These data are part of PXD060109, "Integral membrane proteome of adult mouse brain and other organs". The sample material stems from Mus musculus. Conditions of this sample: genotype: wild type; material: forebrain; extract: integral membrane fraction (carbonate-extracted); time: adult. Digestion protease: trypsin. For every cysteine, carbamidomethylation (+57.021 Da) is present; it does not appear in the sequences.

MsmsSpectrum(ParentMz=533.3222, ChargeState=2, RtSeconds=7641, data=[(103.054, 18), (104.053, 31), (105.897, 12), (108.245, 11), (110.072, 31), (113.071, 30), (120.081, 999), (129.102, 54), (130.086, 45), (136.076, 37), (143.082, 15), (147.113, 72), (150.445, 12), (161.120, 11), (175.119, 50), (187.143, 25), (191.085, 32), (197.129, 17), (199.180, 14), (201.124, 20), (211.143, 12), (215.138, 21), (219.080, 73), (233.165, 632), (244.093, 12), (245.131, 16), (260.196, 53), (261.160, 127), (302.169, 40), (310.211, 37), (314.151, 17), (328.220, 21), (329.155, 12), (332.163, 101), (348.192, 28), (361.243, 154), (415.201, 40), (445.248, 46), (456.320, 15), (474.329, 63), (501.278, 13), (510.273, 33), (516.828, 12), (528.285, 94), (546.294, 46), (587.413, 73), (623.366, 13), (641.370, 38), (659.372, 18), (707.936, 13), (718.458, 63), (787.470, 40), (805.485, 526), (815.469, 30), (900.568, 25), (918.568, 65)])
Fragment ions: 104.053 is M immonium, 120.081 is F immonium, 129.102 is y1-18, 130.086 is y1-17, 147.113 is y1, 187.143 is int LT-28, 191.085 is int SM-28, 197.129 is int LT-18, 201.124 is int LS, 215.138 is int LT, 219.080 is int SM, 233.165 is a2, 245.131 is int ML, 260.196 is y2, 261.160 is b2, 314.151 is int LSM-18, 332.163 is int LSM, 348.192 is b3, 361.243 is y3, 445.248 is int LSML, 456.320 is y4-18, 474.329 is y4, 587.413 is y5, 718.458 is y6, 787.470 is y7-18, 805.485 is y7, 918.568 is y8
Interpretation: FLSMLLTLK, probability 0.99
PTMs: none
Mass error: -0.5 ppm
Backbone bonds with an ion: 8 of 8
Protein's organism: Mus musculus